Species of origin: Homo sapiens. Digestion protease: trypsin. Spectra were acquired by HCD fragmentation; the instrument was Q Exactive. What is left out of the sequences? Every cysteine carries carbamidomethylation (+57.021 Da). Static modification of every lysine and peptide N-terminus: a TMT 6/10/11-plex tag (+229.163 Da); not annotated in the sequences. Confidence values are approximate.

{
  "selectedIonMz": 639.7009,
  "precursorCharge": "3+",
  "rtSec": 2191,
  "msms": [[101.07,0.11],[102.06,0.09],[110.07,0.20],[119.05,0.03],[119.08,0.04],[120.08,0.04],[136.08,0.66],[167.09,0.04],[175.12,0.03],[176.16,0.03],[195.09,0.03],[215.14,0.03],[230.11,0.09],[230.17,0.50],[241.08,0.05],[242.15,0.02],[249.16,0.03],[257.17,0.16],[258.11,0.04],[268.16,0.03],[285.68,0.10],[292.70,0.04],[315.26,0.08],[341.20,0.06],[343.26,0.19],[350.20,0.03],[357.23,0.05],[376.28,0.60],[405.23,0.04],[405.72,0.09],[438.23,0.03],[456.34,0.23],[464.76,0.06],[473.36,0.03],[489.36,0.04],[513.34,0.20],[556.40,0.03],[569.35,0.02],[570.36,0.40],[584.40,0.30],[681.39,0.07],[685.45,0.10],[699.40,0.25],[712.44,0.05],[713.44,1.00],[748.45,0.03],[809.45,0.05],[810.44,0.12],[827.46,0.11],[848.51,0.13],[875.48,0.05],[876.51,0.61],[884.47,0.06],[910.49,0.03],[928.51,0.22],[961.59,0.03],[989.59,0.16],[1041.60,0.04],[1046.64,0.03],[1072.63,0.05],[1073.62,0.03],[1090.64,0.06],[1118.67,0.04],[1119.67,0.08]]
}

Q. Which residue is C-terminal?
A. K, lysine.

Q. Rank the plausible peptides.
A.
1. ILQEYITQEGHK | 99%

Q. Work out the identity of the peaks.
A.
| m/z | ion |
|---|---|
| 376.28 | y1 |
| 513.34 | y2 |
| 257.17 | y2^2 |
| 570.36 | y3 |
| 285.68 | y3^2 |
| 699.40 | y4 |
| 350.20 | y4^2 |
| 827.46 | y5 |
| 928.51 | y6 |
| 464.76 | y6^2 |
| 1041.60 | y7 |
| 343.26 | b1 |
| 456.34 | b2 |
| 584.40 | b3 |
| 713.44 | b4 |
| 876.51 | b5 |
| 989.59 | b6 |
| 1090.64 | b7 |
| 681.39 | y4-H2O |
| 341.20 | y4-H2O^2 |
| 809.45 | y5-H2O |
| 810.44 | y5-NH3 |
| 405.23 | y5-H2O^2 |
| 405.72 | y5-NH3^2 |
| 910.49 | y6-H2O |
| 1072.63 | b7-H2O |
| 1073.62 | b7-NH3 |
| 315.26 | a1 |
| 556.40 | a3 |
| 685.45 | a4 |
| 848.51 | a5 |
| 215.14 | internal IT |
| 230.11 | internal TQ |
| 242.15 | internal LQ |
| 258.11 | internal QE |
| 101.07 | imm(Q) |
| 102.06 | imm(E) |
| 110.07 | imm(H) |
| 136.08 | imm(Y) |
| 230.17 | cleaved tag |

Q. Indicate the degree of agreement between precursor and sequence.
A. Theory gives m/z 639.6997; the error is then +1.9 ppm.

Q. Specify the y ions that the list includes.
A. y1, y2, y3, y4, y5, y6 and y7.